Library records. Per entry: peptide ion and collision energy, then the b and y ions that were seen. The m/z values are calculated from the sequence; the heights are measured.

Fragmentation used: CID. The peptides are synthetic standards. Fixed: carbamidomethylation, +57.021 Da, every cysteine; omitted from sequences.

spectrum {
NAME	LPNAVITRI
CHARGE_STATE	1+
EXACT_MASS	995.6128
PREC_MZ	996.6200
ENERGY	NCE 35
      mass  INTENSITY      label
--------------------------------
   288.203          1         y2
   325.187          1         b3
   389.251          1         y3
   396.224          2         b4
   495.293          8         b5
   502.335          1         y4
   601.403          1         y5
   608.377          5         b6
   672.440          2         y6
   709.424          1         b7
   786.483          4         y7
   865.525         15         b8
   883.536        100         y8
}

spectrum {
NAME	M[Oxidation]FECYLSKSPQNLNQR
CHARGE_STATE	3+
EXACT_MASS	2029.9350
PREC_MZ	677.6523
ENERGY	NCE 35
      mass  INTENSITY      label
--------------------------------
   265.656          1       y4++
   295.111         11         b2
   303.178          2         y2
   386.707          1       y6++
   417.220         12         y3
   424.154         12         b3
   435.233         31       y7++
   478.749         24       y8++
   530.305         10         y4
   538.233          3       b8++
   542.797         14       y9++
   581.749         10       b9++
   584.184          5         b4
   586.313         33      y10++
   630.275          2      b10++
   642.855         25      y11++
   644.347         20         y5
   694.305          2      b11++
   724.386         21      y12++
   747.248          5         b5
   751.326          5      b12++
   772.406          6         y6
   804.402         56      y13++
   807.868          9      b13++
   860.332         27         b6
   864.890          2      b14++
   868.923        100      y14++
   869.459        100         y7
   942.457          9      y15++
   947.364         10         b7
   956.491          7         y8
  1075.459          5         b8
  1084.586          1         y9
  1162.491         11         b9
  1171.618          1        y10
  1284.702          1        y11
  1387.602          1        b11
  1501.645          1        b12
}

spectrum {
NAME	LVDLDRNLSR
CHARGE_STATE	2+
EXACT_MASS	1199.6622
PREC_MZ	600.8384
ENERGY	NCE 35
      mass  INTENSITY      label
--------------------------------
   175.119          7         y1
   213.160          7         b2
   262.151          4         y2
   323.193         73       y5++
   328.187         12         b3
   375.235          7         y3
   380.707          4       y6++
   437.249        100       y7++
   441.271          3         b4
   470.267          2       b8++
   489.278         17         y4
   494.762         14       y8++
   544.296          9       y9++
   556.298         12         b5
   645.379         17         y5
   712.399          6         b6
   760.406          1         y6
   826.442          6         b7
   873.490          1         y7
   939.526          7         b8
   988.517          1         y8
  1026.558         24         b9
}

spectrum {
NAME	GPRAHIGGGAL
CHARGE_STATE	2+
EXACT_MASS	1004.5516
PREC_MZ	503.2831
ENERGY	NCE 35
      mass  INTENSITY      label
--------------------------------
   155.081          1         b2
   203.139          1         y2
   260.143          1       b5++
   260.160          1         y3
   311.183          4         b3
   316.685          2       b6++
   317.182          2         y4
   345.196          3       b7++
   348.195          1       y8++
   374.203         12         y5
   382.220          2         b4
   402.217         43       b9++
   426.246          1       y9++
   437.736        100      b10++
   474.772          1      y10++
   487.287          8         y6
   519.279         19         b5
   624.346          2         y7
   632.363         25         b6
   689.384          6         b7
   695.383          2         y8
   746.406          2         b8
   803.427          2         b9
   851.485          1         y9
   874.464          2        b10
}

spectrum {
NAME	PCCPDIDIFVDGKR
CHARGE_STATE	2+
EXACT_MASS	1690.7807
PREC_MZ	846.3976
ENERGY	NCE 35
      mass  INTENSITY      label
--------------------------------
   258.091         10         b2
   303.214          1         y2
   360.235         32         y3
   418.121         39         b3
   475.259         12       y8++
   475.262         12         y4
   515.174          2         b4
   531.801          1       y9++
   574.331         10         y5
   589.314          3      y10++
   630.201         27         b5
   637.841          5      y11++
   717.856         54      y12++
   721.399         31         y6
   743.285         16         b6
   759.342          6      b13++
   797.871         29      y13++
   834.483         51         y7
   858.312         21         b7
   949.510         35         y8
   971.396          8         b8
  1062.594         40         y9
  1118.464          5         b9
  1177.621          7        y10
  1217.533          6        b10
  1274.674        100        y11
  1332.560         26        b11
  1389.581          1        b12
  1434.705         39        y12
  1517.676         11        b13
  1594.735          2        y13
}